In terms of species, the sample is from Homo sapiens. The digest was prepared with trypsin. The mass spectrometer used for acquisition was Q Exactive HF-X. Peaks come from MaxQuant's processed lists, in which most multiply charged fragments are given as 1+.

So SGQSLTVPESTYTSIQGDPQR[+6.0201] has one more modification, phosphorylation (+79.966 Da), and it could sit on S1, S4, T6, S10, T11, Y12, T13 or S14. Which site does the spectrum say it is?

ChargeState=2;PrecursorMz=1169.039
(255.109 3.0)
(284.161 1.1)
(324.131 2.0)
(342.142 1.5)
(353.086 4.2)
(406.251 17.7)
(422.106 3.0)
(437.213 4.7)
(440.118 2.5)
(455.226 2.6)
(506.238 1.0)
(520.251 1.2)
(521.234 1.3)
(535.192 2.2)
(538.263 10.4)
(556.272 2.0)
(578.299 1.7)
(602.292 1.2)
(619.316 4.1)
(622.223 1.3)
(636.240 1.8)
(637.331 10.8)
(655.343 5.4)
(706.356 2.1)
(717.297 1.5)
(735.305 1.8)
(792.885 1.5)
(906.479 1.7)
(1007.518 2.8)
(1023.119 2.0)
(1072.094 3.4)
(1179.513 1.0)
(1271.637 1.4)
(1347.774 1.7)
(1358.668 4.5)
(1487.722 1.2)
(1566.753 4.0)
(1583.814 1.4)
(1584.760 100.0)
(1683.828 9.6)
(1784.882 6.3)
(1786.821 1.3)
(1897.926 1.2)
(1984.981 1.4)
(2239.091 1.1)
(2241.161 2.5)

Modification at S1 explains b_3 at 353.086 and y_18 at 1984.981; modification at S4 does not. b_3 at 353.086, b_4 at 440.118 and y_16 at 1784.882 can be matched with the modification on S1, but not with it on T6. The signal assigned to y_14 at 1584.760, y_15 at 1683.828 and y_16 at 1784.882 is compatible with S1 and not with S10. Modification site S1, peptide S[+79.9663]GQSLTVPESTYTSIQGDPQR[+6.0201].

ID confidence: confident
Annotation: {"255.11": "b_3-H3PO4", "342.14": "b_4-H3PO4", "353.09": "b_3", "406.25": "y_3", "422.11": "b_4-H2O", "440.12": "b_4", "455.23": "b_5-H3PO4", "535.19": "b_5-H2O", "556.27": "b_6-H3PO4", "578.30": "y_5", "636.24": "b_6-H2O", "655.34": "b_7-H3PO4", "706.36": "y_6", "735.31": "b_7-H2O", "792.89": "y_14(2+)", "906.48": "y_8", "1007.52": "y_9", "1271.64": "y_11", "1358.67": "y_12", "1487.72": "y_13", "1566.75": "y_14-H2O", "1584.76": "y_14", "1683.83": "y_15", "1784.88": "y_16", "1984.98": "y_18"}